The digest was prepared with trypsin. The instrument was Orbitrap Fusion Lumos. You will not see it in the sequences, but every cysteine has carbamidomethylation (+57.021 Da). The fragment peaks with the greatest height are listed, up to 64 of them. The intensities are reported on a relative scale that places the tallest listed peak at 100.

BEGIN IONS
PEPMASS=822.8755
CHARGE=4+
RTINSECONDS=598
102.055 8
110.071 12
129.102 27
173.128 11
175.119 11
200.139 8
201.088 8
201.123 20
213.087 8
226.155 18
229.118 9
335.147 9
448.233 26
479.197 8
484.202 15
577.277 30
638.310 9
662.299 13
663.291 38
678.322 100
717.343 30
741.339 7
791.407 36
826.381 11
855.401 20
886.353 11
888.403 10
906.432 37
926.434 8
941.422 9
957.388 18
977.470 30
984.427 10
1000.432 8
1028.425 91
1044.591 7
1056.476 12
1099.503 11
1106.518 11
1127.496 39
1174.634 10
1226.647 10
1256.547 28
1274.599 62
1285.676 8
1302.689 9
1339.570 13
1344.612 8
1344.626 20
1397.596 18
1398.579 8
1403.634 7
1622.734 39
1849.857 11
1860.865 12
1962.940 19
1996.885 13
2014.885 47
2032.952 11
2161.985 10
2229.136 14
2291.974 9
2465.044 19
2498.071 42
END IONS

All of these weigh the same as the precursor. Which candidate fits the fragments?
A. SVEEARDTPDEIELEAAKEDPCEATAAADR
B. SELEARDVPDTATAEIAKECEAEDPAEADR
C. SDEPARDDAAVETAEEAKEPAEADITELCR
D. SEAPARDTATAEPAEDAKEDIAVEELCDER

Answer: C
Matched b and y ions by option: 2 for A, 2 for B, 23 for C and 2 for D.

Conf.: confident
Ions assigned:
imm E	102.06
y1	175.12
internal-AK	200.14
internal-AE	201.09
internal-VE-CO	201.12
internal-VE	229.12
y2	335.15
y3	448.23
b9^2	479.20
internal-PAEAD	484.20
y4	577.28
y5	678.32
y6	791.41
b8	886.35
y7	906.43
b9	957.39
y8	977.47
a10	1000.43
b10	1028.43
b20^2	1056.48
a11	1099.50
y9	1106.52
b11	1127.50
b12	1256.55
y11	1274.60
b13-H2O	1339.57
y12	1403.63
y16	1860.87
b19-H2O	1996.89
b19	2014.89
y18	2032.95
y19	2161.99
b24	2498.07